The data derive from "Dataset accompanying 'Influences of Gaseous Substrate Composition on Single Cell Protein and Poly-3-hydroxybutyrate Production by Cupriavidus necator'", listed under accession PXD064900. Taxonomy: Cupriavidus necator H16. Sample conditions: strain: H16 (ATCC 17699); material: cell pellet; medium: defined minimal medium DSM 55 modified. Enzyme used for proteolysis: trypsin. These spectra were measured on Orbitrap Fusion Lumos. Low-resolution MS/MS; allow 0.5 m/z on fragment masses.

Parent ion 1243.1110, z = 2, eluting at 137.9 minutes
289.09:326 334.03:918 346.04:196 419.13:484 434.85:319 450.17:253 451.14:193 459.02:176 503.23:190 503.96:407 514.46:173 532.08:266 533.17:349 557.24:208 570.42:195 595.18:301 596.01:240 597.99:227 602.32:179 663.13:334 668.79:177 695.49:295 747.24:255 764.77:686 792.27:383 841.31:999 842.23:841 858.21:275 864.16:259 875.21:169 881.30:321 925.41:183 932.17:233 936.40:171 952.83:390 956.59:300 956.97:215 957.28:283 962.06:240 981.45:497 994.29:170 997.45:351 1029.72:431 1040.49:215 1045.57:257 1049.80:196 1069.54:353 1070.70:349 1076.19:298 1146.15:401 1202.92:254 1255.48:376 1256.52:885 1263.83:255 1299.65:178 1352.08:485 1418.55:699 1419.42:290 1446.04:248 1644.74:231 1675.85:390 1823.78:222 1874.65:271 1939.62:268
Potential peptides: {"IGYITDM(ox)SGLYADIDGPGGLEAIK": "good, 90%"}
PTMs: oxidation on M7
Monoisotopic mass: 2484.2094 Da
Precursor error: -0.8 ppm
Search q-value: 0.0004
Protein: ABC transporter substrate-binding protein (H16_A3660, Q0K5K4)
Position in protein: 33-56
Species: Cupriavidus necator
Precursor neutral mass: 2484.207 Da
Order not shown by the fragments: I1-Y3, I4-D6, S8-L10, A12-D13, I14-D15, G16-K24
Matched peaks:
289.09 326 unassigned
334.03 918 b3
346.04 196 unassigned
419.13 484 a4
434.85 319 unassigned
450.17 253 unassigned
451.14 193 unassigned
459.02 176 unassigned
503.23 190 unassigned
503.96 407 unassigned
514.46 173 unassigned
532.08 266 unassigned
533.17 349 unassigned
557.24 208 unassigned
570.42 195 unassigned
595.18 301 unassigned
596.01 240 unassigned
597.99 227 unassigned
602.32 179 unassigned
663.13 334 b6
668.79 177 unassigned
695.49 295 unassigned
747.24 255 unassigned
764.77 686 unassigned
792.27 383 b7-H2O
841.31 999 y9
842.23 841 unassigned
858.21 275 unassigned
864.16 259 unassigned
875.21 169 unassigned
881.30 321 unassigned
925.41 183 unassigned
932.17 233 unassigned
936.40 171 b9-H2O
952.83 390 unassigned
956.59 300 unassigned
956.97 215 unassigned
957.28 283 unassigned
962.06 240 unassigned
981.45 497 unassigned
994.29 170 unassigned
997.45 351 unassigned
1029.72 431 unassigned
1040.49 215 unassigned
1045.57 257 unassigned
1049.80 196 unassigned
1069.54 353 y11
1070.70 349 unassigned
1076.19 298 unassigned
1146.15 401 unassigned
1202.92 254 unassigned
1255.48 376 y13
1256.52 885 unassigned
1263.83 255 unassigned
1299.65 178 unassigned
1352.08 485 unassigned
1418.55 699 y14
1419.42 290 y14 isotope
1446.04 248 unassigned
1644.74 231 b15
1675.85 390 y17
1823.78 222 unassigned
1874.65 271 unassigned
1939.62 268 unassigned